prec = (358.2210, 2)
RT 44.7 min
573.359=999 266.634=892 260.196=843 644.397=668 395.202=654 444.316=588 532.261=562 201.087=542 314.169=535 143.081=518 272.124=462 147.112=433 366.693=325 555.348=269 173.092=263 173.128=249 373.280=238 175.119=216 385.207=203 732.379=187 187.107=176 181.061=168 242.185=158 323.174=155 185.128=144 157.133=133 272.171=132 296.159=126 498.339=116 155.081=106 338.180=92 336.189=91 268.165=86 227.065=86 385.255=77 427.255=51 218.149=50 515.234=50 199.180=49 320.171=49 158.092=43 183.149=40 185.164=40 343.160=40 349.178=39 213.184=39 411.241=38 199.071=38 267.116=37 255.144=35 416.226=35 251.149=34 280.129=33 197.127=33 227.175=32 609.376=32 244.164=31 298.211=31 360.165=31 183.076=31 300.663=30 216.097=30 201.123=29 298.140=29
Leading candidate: AAEAILK (90%)
Chemical formula: C32H58N8O10
Calculated monoisotopic mass: 714.4276 Da
Precursor error: -0.2 ppm
Matched intensity: 59%
Cleavages seen: 6 of 6
Measured neutral mass: 714.427 Da
Order taken from the database: none
Assigned peaks:
573.359=999(y5) 266.634=892(none) 260.196=843(y2) 644.397=668(y6) 395.202=654(none) 444.316=588(y4) 532.261=562(none) 201.087=542(internal AE) 314.169=535(internal EAI) 143.081=518(b2) 272.124=462(b3) 147.112=433(y1) 366.693=325(none) 555.348=269(y5-H2O) 173.092=263(internal AE-CO) 173.128=249(none) 373.280=238(y3) 175.119=216(none) 385.207=203(internal AEAI) 732.379=187(none) 187.107=176(none) 181.061=168(none) 242.185=158(y2-H2O) 323.174=155(none) 185.128=144(internal AI) 157.133=133(internal AI-CO) 272.171=132(none) 296.159=126(internal EAI-H2O) 498.339=116(none) 155.081=106(none) 338.180=92(none) 336.189=91(none) 268.165=86(none) 227.065=86(none) 385.255=77(none) 427.255=51(internal EAIL) 218.149=50(none) 515.234=50(none) 199.180=49(internal IL-CO) 320.171=49(none) 158.092=43(none) 183.149=40(none) 185.164=40(none) 343.160=40(b4) 349.178=39(none) 213.184=39(none) 411.241=38(none) 199.071=38(none) 267.116=37(none) 255.144=35(none) 416.226=35(none) 251.149=34(none) 280.129=33(none) 197.127=33(none) 227.175=32(internal IL) 609.376=32(none) 244.164=31(none) 298.211=31(internal AIL) 360.165=31(none) 183.076=31(internal AE-H2O) 300.663=30(none) 216.097=30(none) 201.123=29(none) 298.140=29(none)

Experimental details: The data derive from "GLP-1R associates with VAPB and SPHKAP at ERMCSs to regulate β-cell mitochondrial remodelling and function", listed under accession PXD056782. Source organism: Rattus norvegicus. Sample conditions: material: beta cell line (insulinoma cells); extract: anti-FLAG co-immunoprecipitate, on-bead tryptic digest. Enzyme used for proteolysis: trypsin. Recorded with HCD fragmentation (instrument: Q Exactive).